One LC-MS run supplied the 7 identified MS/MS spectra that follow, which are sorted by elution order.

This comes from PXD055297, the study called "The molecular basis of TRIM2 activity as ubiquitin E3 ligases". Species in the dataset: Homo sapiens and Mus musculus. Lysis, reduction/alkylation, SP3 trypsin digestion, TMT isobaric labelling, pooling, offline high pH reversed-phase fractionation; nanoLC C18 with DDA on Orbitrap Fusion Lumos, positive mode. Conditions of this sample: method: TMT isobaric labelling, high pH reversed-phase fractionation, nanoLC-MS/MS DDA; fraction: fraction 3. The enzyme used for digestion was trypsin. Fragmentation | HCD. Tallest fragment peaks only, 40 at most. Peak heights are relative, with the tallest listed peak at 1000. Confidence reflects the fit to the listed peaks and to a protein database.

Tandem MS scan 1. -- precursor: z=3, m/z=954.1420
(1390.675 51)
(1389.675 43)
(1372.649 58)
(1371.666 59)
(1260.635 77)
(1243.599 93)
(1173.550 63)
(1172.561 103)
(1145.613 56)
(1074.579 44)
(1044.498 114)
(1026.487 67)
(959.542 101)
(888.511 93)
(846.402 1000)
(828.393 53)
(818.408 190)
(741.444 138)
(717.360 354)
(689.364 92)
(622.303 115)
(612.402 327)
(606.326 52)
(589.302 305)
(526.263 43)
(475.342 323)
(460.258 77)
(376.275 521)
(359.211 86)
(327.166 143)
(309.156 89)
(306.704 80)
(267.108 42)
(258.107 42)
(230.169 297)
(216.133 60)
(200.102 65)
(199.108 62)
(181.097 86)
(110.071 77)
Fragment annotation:
mz,ion
110.071,imm. H
181.097,internal-PT-H2O
199.108,internal-PT
200.102,internal-QA
230.169,whole tag
258.107,internal-EQ
267.108,internal-EH
306.704,y3++
309.156,internal-PTQ-H2O
327.166,internal-PTQ
359.211,b1+
376.275,y1+
460.258,b2+
475.342,y2+
526.263,internal-PTQAQ
589.302,b3+
612.402,y3+
689.364,a4+
717.360,b4+
741.444,y4+
818.408,a5+
828.393,b5-H2O+
846.402,b5+
888.511,y5+
959.542,y6+
1026.487,b7-H2O+
1044.498,b7+
1074.579,y7+
1145.613,y8+
1172.561,b8+
1243.599,b9+
1260.635,y9+
1371.666,b10+
1372.649,y10-NH3+
1389.675,y10+
1390.675,y10+ isotope
Candidate: [+229.1629]-ETEQEPTQAQVEDADAFEHVK[+229.1629] isolated at M+1
Match confidence: confident, 99%
Other possibilities: none in contention
Modifications: a TMT 6/10/11-plex tag on the N-terminus and a TMT 6/10/11-plex tag on K21
Molecular formula: C117[13C]8H193N29[15N]2O45
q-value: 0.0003
Species: Mus musculus
Measured neutral mass: 2859.404 Da (M+1 peak)

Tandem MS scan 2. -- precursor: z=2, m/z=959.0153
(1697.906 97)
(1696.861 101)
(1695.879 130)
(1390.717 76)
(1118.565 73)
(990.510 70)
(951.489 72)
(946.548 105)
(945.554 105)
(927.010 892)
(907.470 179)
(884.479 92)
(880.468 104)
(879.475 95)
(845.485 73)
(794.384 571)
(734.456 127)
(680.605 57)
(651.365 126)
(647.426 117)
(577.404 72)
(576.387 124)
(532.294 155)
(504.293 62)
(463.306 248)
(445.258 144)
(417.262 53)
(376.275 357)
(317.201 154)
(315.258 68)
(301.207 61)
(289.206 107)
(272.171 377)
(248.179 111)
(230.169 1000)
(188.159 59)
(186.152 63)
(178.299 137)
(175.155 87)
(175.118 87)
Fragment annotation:
mz,ion
230.169,whole tag
289.206,a1+
317.201,b1+
376.275,y1+
417.262,a2+
445.258,b2+
463.306,y2+
504.293,a3+
532.294,b3+
576.387,y3+
647.426,y4+
734.456,y5+
794.384,b5+
845.485,y6-NH3+
879.475,a6+
907.470,b6+
945.554,y7-CH4SO+
990.510,b7-CH4SO+
1118.565,b8-CH4SO+
Candidate: [+229.1629]-SQSFDIM[+15.9949]QSAISK[+229.1629] isolated at M+1
Match confidence: confident, 99%
Other possibilities: none in contention
Modifications: a TMT 6/10/11-plex tag on the N-terminus, oxidation on M7 and a TMT 6/10/11-plex tag on K13
Molecular formula: C77[13C]8H140N18[15N]2O27S
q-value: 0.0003
Species: Mus musculus
Measured neutral mass: 1916.016 Da (M+1 peak)

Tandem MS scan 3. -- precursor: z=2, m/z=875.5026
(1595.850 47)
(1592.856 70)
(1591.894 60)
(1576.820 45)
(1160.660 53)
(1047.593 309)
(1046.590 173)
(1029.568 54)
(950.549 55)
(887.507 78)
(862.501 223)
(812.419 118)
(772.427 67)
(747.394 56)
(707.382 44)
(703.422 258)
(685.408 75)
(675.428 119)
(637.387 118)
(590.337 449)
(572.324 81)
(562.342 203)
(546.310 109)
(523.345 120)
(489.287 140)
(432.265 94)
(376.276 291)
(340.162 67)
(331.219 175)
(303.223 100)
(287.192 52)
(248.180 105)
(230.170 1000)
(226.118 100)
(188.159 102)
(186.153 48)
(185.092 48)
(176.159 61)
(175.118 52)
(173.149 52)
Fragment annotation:
mz,ion
185.092,internal-PS
226.118,internal-PQ
230.170,whole tag
303.223,a1+
331.219,b1+
340.162,internal-PQN
376.276,y1+
432.265,b2+
489.287,b3+
523.345,y2+
562.342,a4+
572.324,b4-H2O+
590.337,b4+
637.387,y3+
675.428,a5+
685.408,b5-H2O+
703.422,b5+
862.501,y5+
887.507,b7+
1029.568,y7-NH3+
1046.590,y7+
1047.593,y7+ isotope
Candidate: [+229.1629]-TTGTLPSPQNFK[+229.1629] isolated at M+1
Match confidence: confident, 99%
Other possibilities: none in contention
Modifications: a TMT 6/10/11-plex tag on the N-terminus and a TMT 6/10/11-plex tag on K12
Molecular formula: C73[13C]8H131N17[15N]2O23
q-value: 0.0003
Species: Mus musculus
Measured neutral mass: 1748.991 Da (M+1 peak)

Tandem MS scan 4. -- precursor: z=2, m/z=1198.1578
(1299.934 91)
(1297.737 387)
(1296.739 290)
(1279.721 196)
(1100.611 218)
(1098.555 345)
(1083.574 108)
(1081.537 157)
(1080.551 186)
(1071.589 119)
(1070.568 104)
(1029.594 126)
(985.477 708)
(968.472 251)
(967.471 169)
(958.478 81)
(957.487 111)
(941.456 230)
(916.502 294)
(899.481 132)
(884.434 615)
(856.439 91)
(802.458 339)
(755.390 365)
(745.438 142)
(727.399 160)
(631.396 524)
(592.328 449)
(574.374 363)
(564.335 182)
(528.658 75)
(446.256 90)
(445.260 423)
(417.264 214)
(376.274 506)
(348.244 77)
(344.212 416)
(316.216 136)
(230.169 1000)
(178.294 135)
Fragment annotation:
mz,ion
230.169,whole tag
316.216,a1+
344.212,b1+
376.274,y1+
417.264,a2+
445.260,b2+
564.335,a3+
574.374,y3+
592.328,b3+
631.396,y4+
727.399,a4+
745.438,y5+
755.390,b4+
802.458,y6+
856.439,a5+
884.434,b5+
899.481,y7-NH3+
916.502,y7+
957.487,a6+
967.471,b6-H2O+
968.472,b6-H2O+ isotope
985.477,b6+
1029.594,y8+
1070.568,a7+
1080.551,b7-H2O+
1081.537,b7-NH3+
1098.555,b7+
1279.721,y11-NH3+
1296.739,y11+
1297.737,y11+ isotope
Candidate: [+229.1629]-NTFYETLPVAINGNGPTK[+229.1629] isolated at M+1
Match confidence: confident, 99%
Other possibilities: none in contention
Modifications: a TMT 6/10/11-plex tag on the N-terminus and a TMT 6/10/11-plex tag on K18
Molecular formula: C103[13C]8H174N24[15N]2O32
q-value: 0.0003
Measured neutral mass: 2394.301 Da (M+1 peak)

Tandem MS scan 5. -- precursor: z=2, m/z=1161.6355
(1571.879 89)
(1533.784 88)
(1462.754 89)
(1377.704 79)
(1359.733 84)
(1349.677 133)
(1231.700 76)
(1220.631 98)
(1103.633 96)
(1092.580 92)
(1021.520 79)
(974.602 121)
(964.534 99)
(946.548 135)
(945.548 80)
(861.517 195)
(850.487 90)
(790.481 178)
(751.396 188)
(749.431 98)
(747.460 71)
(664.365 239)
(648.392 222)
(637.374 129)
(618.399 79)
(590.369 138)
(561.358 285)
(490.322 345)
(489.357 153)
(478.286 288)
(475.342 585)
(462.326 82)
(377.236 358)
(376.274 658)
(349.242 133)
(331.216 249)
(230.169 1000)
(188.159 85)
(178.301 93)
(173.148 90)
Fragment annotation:
mz,ion
230.169,whole tag
331.216,b1+
376.274,y1+
478.286,b2+
489.357,y2+
618.399,y3+
664.365,b3+
751.396,b4+
945.548,y6+
946.548,y6+ isotope
Candidate: [+229.1629]-TFWSPTAQLDAQQEIK[+229.1629] isolated at M+1
Match confidence: confident, 98%
Other possibilities: none in contention
Modifications: a TMT 6/10/11-plex tag on the N-terminus and a TMT 6/10/11-plex tag on K16
Molecular formula: C100[13C]8H167N23[15N]2O31
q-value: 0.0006
Species: Mus musculus
Measured neutral mass: 2321.256 Da (M+1 peak)

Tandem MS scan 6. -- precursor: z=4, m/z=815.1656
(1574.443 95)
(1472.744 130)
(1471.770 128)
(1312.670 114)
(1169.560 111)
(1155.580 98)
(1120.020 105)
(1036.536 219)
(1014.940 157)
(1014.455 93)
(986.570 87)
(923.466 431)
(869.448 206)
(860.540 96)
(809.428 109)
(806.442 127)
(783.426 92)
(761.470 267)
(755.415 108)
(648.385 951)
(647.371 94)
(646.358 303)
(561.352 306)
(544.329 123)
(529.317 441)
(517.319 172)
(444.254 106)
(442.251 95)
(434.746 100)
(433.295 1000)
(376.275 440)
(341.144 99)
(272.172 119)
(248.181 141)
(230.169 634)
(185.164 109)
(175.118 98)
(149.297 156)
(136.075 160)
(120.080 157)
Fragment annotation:
mz,ion
120.080,imm. F
136.075,imm. Y
230.169,whole tag
376.275,y1+
433.295,y2+
517.319,b3+
544.329,y3-NH3+
561.352,y3+
646.358,b4+
648.385,y4+
761.470,y5+
809.428,b5+
860.540,y6+
923.466,b6+
1036.536,b7+
1312.670,b9+
Candidate: [+229.1629]-STVEYNIFEGM[+15.9949]EC[+57.0215]HGSPLVVISQGK[+229.1629] isolated at M+2
Match confidence: fairly confident, 90%
Other possibilities: [+229.1629]-STVEYNIFEGMEC[+57.0215]HGSP[+15.9949]LVVISQGK[+229.1629] isolated at M+2, doubtful, 5%
The site of the modification is ambiguous.
Modifications: a TMT 6/10/11-plex tag on the N-terminus, oxidation on M11, carbamidomethylation on C13 and a TMT 6/10/11-plex tag on K25
Molecular formula: C137[13C]8H229N33[15N]2O45S2
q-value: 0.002
Species: Mus musculus
Measured neutral mass: 3256.633 Da (M+2 peak)

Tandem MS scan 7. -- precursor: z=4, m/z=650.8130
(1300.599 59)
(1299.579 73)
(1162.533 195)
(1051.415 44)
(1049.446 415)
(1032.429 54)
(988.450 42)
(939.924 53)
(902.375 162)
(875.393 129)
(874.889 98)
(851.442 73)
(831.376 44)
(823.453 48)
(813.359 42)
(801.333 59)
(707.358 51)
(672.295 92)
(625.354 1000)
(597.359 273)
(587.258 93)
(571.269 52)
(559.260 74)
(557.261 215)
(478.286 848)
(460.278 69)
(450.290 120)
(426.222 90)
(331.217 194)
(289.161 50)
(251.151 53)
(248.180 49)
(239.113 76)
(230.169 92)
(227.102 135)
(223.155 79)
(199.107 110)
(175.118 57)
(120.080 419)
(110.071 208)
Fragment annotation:
mz,ion
110.071,imm. H
120.080,imm. F
175.118,y1+
199.107,internal-PE-CO
223.155,internal-HI-CO
227.102,internal-PE
230.169,whole tag
239.113,internal-TH
251.151,internal-HI
289.161,y2+
331.217,b1+
426.222,y3+
450.290,a2+
460.278,b2-H2O+
478.286,b2+
557.261,y4+
597.359,a3+
625.354,b3+
672.295,y5+
801.333,y6+
823.453,a5+
831.376,y14++
851.442,b5+
874.889,y15++
875.393,y15++ isotope
902.375,y7+
1032.429,y8-NH3+
1049.446,y8+
1162.533,y9+
1299.579,y10+
Candidate: [+229.1629]-TFFPESGGFTHIFTEDMHNR isolated at M+1
Match confidence: confident, 99%
Other possibilities: none in contention
Modifications: a TMT 6/10/11-plex tag on the N-terminus
Molecular formula: C115[13C]4H168N29[15N]O34S
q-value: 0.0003
Measured neutral mass: 2599.223 Da (M+1 peak)